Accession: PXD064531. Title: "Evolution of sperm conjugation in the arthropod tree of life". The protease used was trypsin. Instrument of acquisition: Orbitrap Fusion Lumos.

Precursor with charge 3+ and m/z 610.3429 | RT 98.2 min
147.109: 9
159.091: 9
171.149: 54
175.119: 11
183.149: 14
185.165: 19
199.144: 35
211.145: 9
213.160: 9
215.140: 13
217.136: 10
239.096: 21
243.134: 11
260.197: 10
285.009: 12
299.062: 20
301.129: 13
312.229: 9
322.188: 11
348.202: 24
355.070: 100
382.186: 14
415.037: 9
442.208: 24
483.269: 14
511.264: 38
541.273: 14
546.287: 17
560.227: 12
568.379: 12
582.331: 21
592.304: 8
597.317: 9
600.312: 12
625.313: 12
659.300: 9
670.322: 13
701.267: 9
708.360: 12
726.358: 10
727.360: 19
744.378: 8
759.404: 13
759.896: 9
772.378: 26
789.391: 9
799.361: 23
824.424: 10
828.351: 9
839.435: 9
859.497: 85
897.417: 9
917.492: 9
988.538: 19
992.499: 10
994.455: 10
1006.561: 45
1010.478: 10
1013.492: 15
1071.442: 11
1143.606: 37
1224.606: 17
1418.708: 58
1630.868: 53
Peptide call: VVLVSGMHFPIQNFIK
Match confidence: probable
Modified residues: none
Molecular formula: C87H137N21O20S
Theoretical neutral mass: 1828.0069 Da
Explained intensity: 32%
Backbone bonds with an ion: 6 of 15
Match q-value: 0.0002
Measured neutral mass: 1828.007 Da
Order not fixed by the main ion series: S5-H8, P10-F14, I15-K16
Explained peaks: 171.15: a2 | 199.14: b2 | 260.20: y2 | 312.23: b3 | 382.19: int(HFP) | 600.31: int(PIQNF) | 759.40: y13 2+ | 859.50: y7 | 1006.56: y8 | 1418.71: y12 | 1630.87: y14